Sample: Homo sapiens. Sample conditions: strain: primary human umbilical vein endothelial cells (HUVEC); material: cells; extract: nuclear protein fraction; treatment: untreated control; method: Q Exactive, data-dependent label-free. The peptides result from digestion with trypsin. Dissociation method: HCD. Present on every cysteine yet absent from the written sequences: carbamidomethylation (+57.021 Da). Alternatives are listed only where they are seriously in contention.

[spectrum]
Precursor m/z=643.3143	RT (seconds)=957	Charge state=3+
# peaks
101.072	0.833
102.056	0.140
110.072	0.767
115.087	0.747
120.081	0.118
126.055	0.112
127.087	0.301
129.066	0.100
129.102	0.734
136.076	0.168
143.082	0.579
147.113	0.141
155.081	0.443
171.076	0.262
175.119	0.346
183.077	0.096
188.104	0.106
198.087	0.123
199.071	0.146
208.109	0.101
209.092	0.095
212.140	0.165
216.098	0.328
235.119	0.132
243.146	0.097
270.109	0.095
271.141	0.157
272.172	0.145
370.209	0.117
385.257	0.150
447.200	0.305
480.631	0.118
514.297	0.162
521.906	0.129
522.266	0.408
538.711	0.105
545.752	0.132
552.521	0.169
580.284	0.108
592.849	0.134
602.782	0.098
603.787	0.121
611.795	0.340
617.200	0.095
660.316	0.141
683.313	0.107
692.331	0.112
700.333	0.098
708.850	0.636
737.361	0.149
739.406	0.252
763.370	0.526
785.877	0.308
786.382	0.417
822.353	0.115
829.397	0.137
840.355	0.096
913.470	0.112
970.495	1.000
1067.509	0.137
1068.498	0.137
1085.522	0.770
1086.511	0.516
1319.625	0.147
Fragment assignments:
y_1 +R: 175.119
y_2 +P: 272.172
y_3 +L: 385.257
y_4 +E: 514.297
y_6 +PQ: 739.406
y_6²⁺: 370.209
y_8 +SS: 913.470
y_9 +G: 970.495
y_10 +N[Deamidated]: 1085.522
y_11²⁺ +H: 611.795
y_12 +P: 1319.625
y_12²⁺: 660.316
y_13²⁺ +P: 708.850
y_14²⁺ +G: 737.361
y_15²⁺ +P: 785.877
y_16²⁺ +S: 829.397
b_2 +AA: 143.082
b_3 +Q: 271.141
y_10-H2O: 1067.509
y_10-NH3: 1068.498
y_11-H2O²⁺: 602.782
y_13-NH3²⁺: 700.333
a_2: 115.087
a_3: 243.146
int PG-CO: 127.087
int PG: 155.081
int QS-CO: 188.104
int QS-H2O: 198.087
int QS: 216.098
int PH: 235.119
int PPHN[Deamidated]: 447.200
imm Q: 101.072
imm E: 102.056
imm H: 110.072
y_15²⁺+i: 786.382
First choice: AAQSPGPPHN[Deamidated]GSSPQELPR - 99%
Mods: deamidation on N10 | Formula: C81H126N26O29 | Calculated mass: 1926.9184 Da | Precursor mass error: +1.4 ppm | Explained intensity: 67% | Bonds covered: 15 of 18 | Protein: Rho guanine nucleotide exchange factor 15 (ARHGEF15, O94989) | Species: Homo sapiens | Measured neutral mass: 1926.921 Da | Order taken from the database: P14-Q15